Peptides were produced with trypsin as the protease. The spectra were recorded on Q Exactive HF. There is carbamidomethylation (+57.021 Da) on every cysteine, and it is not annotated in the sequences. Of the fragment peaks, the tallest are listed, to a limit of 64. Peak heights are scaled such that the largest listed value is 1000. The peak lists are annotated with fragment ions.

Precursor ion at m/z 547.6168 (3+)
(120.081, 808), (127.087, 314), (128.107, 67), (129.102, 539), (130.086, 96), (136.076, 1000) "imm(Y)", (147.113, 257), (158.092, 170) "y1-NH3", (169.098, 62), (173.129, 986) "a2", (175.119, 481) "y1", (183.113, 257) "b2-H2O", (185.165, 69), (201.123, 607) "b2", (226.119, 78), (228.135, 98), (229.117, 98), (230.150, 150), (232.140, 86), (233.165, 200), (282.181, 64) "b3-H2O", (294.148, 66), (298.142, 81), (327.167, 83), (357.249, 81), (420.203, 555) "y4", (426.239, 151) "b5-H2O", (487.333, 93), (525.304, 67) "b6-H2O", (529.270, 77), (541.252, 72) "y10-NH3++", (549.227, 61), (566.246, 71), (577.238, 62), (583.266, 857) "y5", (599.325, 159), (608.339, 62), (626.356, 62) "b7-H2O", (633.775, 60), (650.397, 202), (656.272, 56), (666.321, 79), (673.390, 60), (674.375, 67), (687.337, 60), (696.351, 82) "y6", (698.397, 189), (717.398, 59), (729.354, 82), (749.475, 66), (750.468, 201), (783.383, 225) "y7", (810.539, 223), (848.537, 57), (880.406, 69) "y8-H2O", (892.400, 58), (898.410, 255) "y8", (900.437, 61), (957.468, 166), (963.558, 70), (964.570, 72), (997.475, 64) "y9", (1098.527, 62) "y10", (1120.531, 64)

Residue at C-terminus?
Arginine (R).

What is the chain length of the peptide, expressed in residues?
Number of residues: 16.

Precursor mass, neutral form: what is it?
The neutral mass is 1639.829 Da, from (m/z − 1.00728) × 3.

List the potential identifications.
TVVGSVTVDSIYGGMR [high]

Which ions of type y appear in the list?
y1, y4, y5, y6, y7, y8, y9 and y10.

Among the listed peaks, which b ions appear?
b2.

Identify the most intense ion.
The annotation at m/z 136.076 is imm(Y), which stands for the immonium ion of tyrosine.

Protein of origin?
Citrate synthase (DPMN_018783, A0A9D4NHY0), residues 57 to 72 (shared; other genes: 1).